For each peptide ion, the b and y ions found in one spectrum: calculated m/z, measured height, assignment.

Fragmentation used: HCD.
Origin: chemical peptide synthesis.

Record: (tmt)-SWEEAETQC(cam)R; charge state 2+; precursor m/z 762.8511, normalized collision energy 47
m/z=175.1190, rel=799, ann=y1
m/z=317.2022, rel=999, ann=b1
m/z=335.1496, rel=240, ann=y2
m/z=447.1927, rel=40, ann=y7++
m/z=463.2082, rel=130, ann=y3
m/z=503.2816, rel=350, ann=b2
m/z=564.2559, rel=300, ann=y4
m/z=632.3242, rel=619, ann=b3
m/z=693.2985, rel=40, ann=y5
m/z=761.3668, rel=709, ann=b4
m/z=764.3356, rel=160, ann=y6
m/z=832.4039, rel=250, ann=b5
m/z=893.3782, rel=70, ann=y7
m/z=961.4465, rel=120, ann=b6
m/z=1022.4208, rel=30, ann=y8
m/z=1062.4941, rel=20, ann=b7

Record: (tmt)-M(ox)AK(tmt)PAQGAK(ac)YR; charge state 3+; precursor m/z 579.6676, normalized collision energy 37
m/z=175.1190, rel=609, ann=y1
m/z=338.1823, rel=60, ann=y2
m/z=377.2056, rel=100, ann=b1
m/z=403.2539, rel=330, ann=b3++
m/z=448.2427, rel=20, ann=b2
m/z=466.7511, rel=40, ann=y8++
m/z=487.2989, rel=70, ann=b5++
m/z=508.2878, rel=30, ann=y3
m/z=551.3282, rel=100, ann=b6++
m/z=579.3250, rel=999, ann=y4
m/z=579.8389, rel=210, ann=b7++
m/z=615.3575, rel=180, ann=b8++
m/z=636.3464, rel=280, ann=y5
m/z=645.3800, rel=320, ann=y9++
m/z=680.8986, rel=809, ann=y10++
m/z=700.4102, rel=240, ann=b9++
m/z=764.4050, rel=180, ann=y6
m/z=781.9419, rel=50, ann=b10++
m/z=835.4421, rel=90, ann=y7
m/z=932.4948, rel=769, ann=y8

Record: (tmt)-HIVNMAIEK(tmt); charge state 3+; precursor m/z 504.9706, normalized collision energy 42
m/z=184.1182, rel=30, ann=b1++
m/z=240.6602, rel=70, ann=b2++
m/z=290.1944, rel=110, ann=b3++
m/z=347.2159, rel=589, ann=b4++
m/z=367.2291, rel=769, ann=b1
m/z=376.2757, rel=410, ann=y1
m/z=412.7361, rel=50, ann=b5++
m/z=480.3132, rel=480, ann=b2
m/z=505.3183, rel=999, ann=y2
m/z=579.3816, rel=180, ann=b3
m/z=618.4024, rel=270, ann=y3
m/z=689.4395, rel=110, ann=y4
m/z=693.4245, rel=310, ann=b4
m/z=820.4800, rel=20, ann=y5
m/z=824.4650, rel=40, ann=b5
m/z=895.5021, rel=20, ann=b6

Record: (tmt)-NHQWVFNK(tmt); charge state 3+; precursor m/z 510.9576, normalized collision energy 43
m/z=241.1397, rel=320, ann=b2++
m/z=305.1689, rel=869, ann=b3++
m/z=344.2131, rel=779, ann=b1
m/z=376.2757, rel=400, ann=y1
m/z=398.2086, rel=90, ann=b4++
m/z=447.7428, rel=30, ann=b5++
m/z=481.2720, rel=999, ann=b2
m/z=490.3187, rel=470, ann=y2
m/z=609.3306, rel=480, ann=b3
m/z=637.3871, rel=519, ann=y3
m/z=736.4555, rel=130, ann=y4
m/z=795.4099, rel=30, ann=b4
m/z=922.5348, rel=20, ann=y5